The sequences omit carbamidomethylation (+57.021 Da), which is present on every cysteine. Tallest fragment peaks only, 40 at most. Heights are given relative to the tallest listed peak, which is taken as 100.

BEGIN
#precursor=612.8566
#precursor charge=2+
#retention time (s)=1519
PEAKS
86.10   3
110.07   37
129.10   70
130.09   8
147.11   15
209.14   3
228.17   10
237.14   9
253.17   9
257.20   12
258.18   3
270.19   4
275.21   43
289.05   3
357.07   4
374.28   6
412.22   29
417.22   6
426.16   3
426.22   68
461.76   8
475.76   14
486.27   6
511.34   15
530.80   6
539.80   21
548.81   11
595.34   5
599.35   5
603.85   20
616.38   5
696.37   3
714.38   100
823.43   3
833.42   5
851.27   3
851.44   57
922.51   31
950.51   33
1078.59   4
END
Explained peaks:
L/I immonium 86.10
H immonium 110.07
y1-H2O+ 129.10
y1-NH3+ 130.09
y1+ 147.11
internal-HV-CO 209.14
internal-VK 228.17
internal-HV 237.14
b2-NH3+ 253.17
y2-H2O+ 257.20
y2-NH3+ 258.18
b2+ 270.19
y2+ 275.21
y3+ 374.28
b7-H2O++ 417.22
b7++ 426.22
b8++ 475.76
b4+ 486.27
y4+ 511.34
b9-H2O++ 530.80
b9++ 539.80
b5+ 599.35
p-H2O++ 603.85
b6-H2O+ 696.37
b6+ 714.38
b7-H2O+ 833.42
b7+ 851.44
a8+ 922.51
b8+ 950.51
b9+ 1078.59
Ranking:
1) LRSEIDHVKK - confident, 99%
Precursor mass error: +0.0 ppm
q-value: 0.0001
Precursor neutral mass: 1223.699 Da
Stretches of unproven order: L1-R2, S3-E4

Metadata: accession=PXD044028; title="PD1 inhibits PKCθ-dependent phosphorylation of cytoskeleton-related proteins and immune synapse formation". The sample material stems from Homo sapiens. Conditions of this sample: material: primary CD4 T cells; extract: anti-PKCθ immunoprecipitation. Peptides were produced with trypsin as the protease.